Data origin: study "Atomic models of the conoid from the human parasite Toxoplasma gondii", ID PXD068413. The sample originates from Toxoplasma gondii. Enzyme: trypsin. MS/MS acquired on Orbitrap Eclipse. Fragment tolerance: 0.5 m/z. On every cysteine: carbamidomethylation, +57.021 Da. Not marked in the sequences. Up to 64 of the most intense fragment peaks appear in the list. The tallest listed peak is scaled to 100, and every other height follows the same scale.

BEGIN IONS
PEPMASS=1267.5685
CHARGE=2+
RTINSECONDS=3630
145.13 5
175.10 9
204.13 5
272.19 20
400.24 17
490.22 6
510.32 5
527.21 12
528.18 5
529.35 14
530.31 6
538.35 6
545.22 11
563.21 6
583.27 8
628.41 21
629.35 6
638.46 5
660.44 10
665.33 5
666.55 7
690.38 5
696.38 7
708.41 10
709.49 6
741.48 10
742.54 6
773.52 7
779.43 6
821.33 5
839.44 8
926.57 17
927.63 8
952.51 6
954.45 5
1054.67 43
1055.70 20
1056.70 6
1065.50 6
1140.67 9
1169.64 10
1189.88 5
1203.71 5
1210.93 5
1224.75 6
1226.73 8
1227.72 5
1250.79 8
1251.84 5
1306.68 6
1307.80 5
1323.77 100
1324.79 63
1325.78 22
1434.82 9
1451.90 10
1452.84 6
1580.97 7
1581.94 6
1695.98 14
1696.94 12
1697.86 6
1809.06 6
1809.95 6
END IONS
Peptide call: SSDGSEYLDEQPGDGAGQIVEQPR [99%]
Modified residues: none; Formula: C104H160N30O44; Precursor error: +0.8 ppm; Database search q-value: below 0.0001; Protein: Transmembrane protein (TGME49_204340, S8F2P8); Observed mass: 2533.122 Da
Explained peaks:
175.10: b2 or y1
272.19: y2 or b3-H2O
400.24: y3
529.35: y4
530.31: y4 isotope
545.22: b6-H2O
563.21: b6
628.41: y5
629.35: y5 isotope
708.41: b7-H2O
709.49: b7-H2O isotope
741.48: y6
742.54: y6 isotope
821.33: b8-H2O
839.44: b8
926.57: y8
927.63: y8 isotope
954.45: b9
1054.67: y10
1055.70: y10 isotope
1065.50: b10-H2O
1169.64: y11
1226.73: y12
1227.72: y12 isotope
1306.68: y13-NH3
1307.80: y13-NH3 isotope
1323.77: y13
1324.79: y13 isotope
1434.82: y14-NH3
1451.90: y14
1452.84: y14 isotope
1580.97: y15
1581.94: y15 isotope
1695.98: y16
1696.94: y16 isotope
1809.06: y17
1809.95: y17 isotope